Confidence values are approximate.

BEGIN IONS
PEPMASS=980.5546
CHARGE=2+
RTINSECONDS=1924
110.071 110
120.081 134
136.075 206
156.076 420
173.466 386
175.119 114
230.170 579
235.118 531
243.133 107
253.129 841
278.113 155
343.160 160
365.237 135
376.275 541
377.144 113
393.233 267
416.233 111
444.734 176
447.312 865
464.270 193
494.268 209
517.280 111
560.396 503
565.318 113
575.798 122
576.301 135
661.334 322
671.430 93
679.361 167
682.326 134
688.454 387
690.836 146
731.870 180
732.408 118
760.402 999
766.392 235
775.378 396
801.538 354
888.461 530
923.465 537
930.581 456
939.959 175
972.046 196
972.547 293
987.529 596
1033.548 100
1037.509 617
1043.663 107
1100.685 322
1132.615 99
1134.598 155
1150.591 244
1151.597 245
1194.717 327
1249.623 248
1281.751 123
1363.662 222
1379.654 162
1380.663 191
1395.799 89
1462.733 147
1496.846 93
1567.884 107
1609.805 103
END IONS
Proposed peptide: [TMT6plex]-YATNSPGIVLLQEVAR (0.90)
Theoretical neutral mass: 1959.0992 Da
Explained intensity: 20%
Backbone bonds with an ion: 8 of 15
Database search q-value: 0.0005
Protein match: aspartyl aminopeptidase (CTHT_0070450, G0SHL4)
Location: 390-405
Organism: Chaetomium thermophilum
Annotation:
mz,ion
175.12,y1
1194.72,y11
1281.75,y12
1395.80,y13
1496.85,y14
1567.88,y15
393.23,b1
464.27,b2
565.32,b3
679.36,b4
766.39,b5
1033.55,b8
1132.62,b9
365.24,a1
972.05,parent-NH3++
136.08,imm(Y)
230.17,tag ion
972.55,parent-NH3++ M+1

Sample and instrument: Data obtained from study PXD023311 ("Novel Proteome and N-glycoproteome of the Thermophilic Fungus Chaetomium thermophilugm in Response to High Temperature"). The sample was taken from Thermochaetoides thermophila. The study asks how the thermophilic fungus Chaetomium thermophilum adapts to high temperature. Mycelia grown for 3 days at the minimum, optimum and maximum growth temperatures (30, 50 and 55 °C) were compared by TMT-labelled quantitative proteomics and HILIC-enriched N-glycoproteomics. Sample conditions: strain: CGMCC 3.17990; material: mycelium; medium: CCM medium; time: 3 days growth; temperature: 30, 50 and 55 °C mixed in one TMT set; fraction: 16. Proteins were subjected to digestion with trypsin. These are HCD spectra acquired on Q Exactive Plus.